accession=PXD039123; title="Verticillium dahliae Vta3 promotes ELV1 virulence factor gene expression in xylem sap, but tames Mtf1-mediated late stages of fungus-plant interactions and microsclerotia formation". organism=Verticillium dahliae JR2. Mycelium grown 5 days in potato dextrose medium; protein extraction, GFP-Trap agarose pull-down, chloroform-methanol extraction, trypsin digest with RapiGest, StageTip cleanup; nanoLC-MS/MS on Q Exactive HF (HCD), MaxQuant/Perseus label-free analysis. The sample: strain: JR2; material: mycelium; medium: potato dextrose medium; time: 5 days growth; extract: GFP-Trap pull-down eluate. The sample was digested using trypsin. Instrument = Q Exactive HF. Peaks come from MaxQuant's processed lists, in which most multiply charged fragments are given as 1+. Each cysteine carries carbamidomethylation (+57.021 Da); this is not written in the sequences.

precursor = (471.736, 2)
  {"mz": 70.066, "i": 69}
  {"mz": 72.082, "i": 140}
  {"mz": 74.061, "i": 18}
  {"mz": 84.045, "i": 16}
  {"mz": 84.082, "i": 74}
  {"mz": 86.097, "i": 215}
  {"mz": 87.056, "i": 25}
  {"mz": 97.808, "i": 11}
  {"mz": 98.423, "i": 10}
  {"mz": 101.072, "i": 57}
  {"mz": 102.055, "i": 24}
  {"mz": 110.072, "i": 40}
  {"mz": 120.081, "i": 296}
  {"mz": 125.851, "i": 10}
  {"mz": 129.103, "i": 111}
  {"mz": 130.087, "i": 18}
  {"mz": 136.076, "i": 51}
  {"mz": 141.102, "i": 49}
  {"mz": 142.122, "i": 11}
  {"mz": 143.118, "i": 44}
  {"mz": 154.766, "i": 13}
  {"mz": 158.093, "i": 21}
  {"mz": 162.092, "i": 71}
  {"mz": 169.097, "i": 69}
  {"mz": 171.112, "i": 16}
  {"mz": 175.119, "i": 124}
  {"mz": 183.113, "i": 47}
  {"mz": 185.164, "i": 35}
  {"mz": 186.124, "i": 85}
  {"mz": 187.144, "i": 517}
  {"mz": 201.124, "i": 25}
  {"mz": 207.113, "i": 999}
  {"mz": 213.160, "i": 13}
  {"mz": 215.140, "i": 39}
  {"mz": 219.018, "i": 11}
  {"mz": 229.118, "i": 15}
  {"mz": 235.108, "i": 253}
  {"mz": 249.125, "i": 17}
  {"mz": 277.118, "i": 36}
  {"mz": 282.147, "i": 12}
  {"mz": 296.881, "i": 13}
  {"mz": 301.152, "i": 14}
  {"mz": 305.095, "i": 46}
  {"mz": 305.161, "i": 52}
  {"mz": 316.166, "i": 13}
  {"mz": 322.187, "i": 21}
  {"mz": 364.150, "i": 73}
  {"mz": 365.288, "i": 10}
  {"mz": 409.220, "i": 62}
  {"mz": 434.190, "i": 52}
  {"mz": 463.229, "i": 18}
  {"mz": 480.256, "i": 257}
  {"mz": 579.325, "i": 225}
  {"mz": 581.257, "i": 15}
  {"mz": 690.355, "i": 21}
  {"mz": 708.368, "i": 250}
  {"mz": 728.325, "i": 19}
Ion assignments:
* 175.119 = y1 +R
* 322.187 = y2 +F
* 409.220 = y3 +S
* 480.256 = y4 +A
* 579.325 = y5 +V
* 708.368 = y6 +E
* 235.108 = b2 +SF
* 364.150 = b3 +E
* 158.093 = y1-NH3
* 305.161 = y2-NH3
* 690.355 = y6-H2O
* 207.113 = a2
* 463.229 = prec-NH3^2
* 143.118 = internal VA-CO
* 171.112 = internal VA
* 201.124 = internal EV-CO
* 229.118 = internal EV
* 249.125 = internal FE-CO
* 277.118 = internal FE
* 72.082 = immonium V
* 84.045 = immonium E-H2O
* 102.055 = immonium E
* 120.081 = immonium F
Likeliest peptide: SFEVASFR, 99%
Chemical formula: C43H63N11O13 | Monoisotopic mass: 941.4607 Da | Matched intensity: 62% | Bonds covered: 6 of 7 | Observed mass: 941.457 Da | Order not fixed by the main ion series: S1-F2